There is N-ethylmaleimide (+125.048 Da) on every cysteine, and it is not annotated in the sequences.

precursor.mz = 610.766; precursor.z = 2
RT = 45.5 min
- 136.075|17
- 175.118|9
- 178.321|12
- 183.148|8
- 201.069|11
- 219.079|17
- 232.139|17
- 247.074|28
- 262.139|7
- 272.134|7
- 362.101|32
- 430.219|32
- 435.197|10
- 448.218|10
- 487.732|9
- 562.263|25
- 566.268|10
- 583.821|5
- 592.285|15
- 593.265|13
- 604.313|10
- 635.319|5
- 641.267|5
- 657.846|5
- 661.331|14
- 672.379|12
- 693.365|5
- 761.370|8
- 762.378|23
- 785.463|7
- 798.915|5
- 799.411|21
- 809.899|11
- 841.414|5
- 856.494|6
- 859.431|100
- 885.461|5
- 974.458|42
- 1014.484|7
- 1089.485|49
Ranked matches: {"MDDPTVNWDK": 0.99}
Molecular formula: C52H77N13O19S
Bonds covered: 8 of 9
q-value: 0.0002
Order not shown by the fragments: D9-K10
Fragment annotation:
859.431 → y7
1089.485 → y9
974.458 → y8
362.101 → b3
430.219 → y7++
247.074 → b2
562.263 → y4
762.378 → y6
219.079 → a2
661.331 → y5
448.218 → y3
487.732 → y8++
262.139 → y2
841.414 → y7-H2O

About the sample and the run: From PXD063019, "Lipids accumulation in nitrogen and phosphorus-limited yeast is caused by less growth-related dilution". Organisms in this study: Yarrowia lipolytica and Rhodotorula toruloides. Protease: trypsin. Acquired with HCD fragmentation.